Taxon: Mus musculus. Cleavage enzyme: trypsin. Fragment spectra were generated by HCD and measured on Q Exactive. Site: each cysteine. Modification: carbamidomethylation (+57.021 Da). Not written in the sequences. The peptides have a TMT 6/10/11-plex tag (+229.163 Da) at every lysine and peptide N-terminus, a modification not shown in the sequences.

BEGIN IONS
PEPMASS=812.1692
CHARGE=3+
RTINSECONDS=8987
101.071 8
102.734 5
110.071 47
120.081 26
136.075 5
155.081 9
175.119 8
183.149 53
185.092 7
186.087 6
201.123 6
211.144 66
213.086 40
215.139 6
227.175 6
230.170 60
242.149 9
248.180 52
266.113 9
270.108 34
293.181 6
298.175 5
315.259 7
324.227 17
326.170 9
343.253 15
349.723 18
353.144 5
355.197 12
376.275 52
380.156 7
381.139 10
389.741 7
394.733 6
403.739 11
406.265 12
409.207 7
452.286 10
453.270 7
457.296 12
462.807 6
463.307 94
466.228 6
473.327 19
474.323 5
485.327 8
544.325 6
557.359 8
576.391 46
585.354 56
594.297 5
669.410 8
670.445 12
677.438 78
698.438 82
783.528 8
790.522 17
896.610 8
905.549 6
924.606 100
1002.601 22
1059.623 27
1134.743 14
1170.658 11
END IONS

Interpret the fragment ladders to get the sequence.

Taking the precursor at m/z 812.1692 with its charge of 3+, we get a neutral mass of 2433.486 Da.

y ions: C-terminus first, starting mass water plus a proton (19.018):
y1 376.275: +357.257 = K(+229.16)
y2 463.307: +87.032 = S
y3 576.391: +113.084 = L/I
y4 677.438: +101.047 = T
y5 790.522: +113.084 = L/I
y6 905.549: +115.027 = D
y7 1002.601: +97.052 = P
y8 1059.623: +57.022 = G
Spacing between the final y ion and MH+: 1374.87 = an unassigned stretch

Reading the b ions from the N-terminus, with a proton (1.007) as the start:
b1 343.253: +342.246 = L/I with the terminal +229.16
b2 457.296: +114.043 = N
b3 585.354: +128.058 = Q
b4 698.438: +113.084 = L/I
b6 924.606: +226.168 = a mass that would fit L/I + L/I
b8 1134.743: +210.137 = tentatively L/I + P, order unknown

The complement of y 1059.623 lies 241.13 from b 1134.743: tentatively L/I + Q, order unknown

From these steps alone: LNQL[226.168][210.137][241.13]GPDLTLSK. L is written for L/I.

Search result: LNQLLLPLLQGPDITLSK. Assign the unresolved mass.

226.168 = LL (calculated 226.168)
210.137 = PL (calculated 210.137)
241.13 = LQ (calculated 241.143)
Calculated mass 2433.498 Da; observed 2433.486 Da.

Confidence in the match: 0.99
Matched peaks: y1 = 376.28, y2 = 463.31, y3 = 576.39, y4 = 677.44, y5 = 790.52, y6 = 905.55, y7 = 1002.60, y8 = 1059.62, b1 = 343.25, b2 = 457.30, b3 = 585.35, b4 = 698.44, b6 = 924.61, b8 = 1134.74, y9-17 = 1170.66, a1 = 315.26, a3 = 557.36, a4 = 670.45, a6 = 896.61, internal GP = 155.08, internal LP-28 = 183.15, internal PD-28 = 185.09, internal QG = 186.09, internal LS = 201.12, internal LP = 211.14, internal PD = 213.09, internal IT = 215.14, internal LL = 227.18, internal QL = 242.15, internal GPD = 270.11, internal LLP = 324.23, internal PDI = 326.17, internal PLLQ = 452.29, immonium Q = 101.07, tag ion = 230.17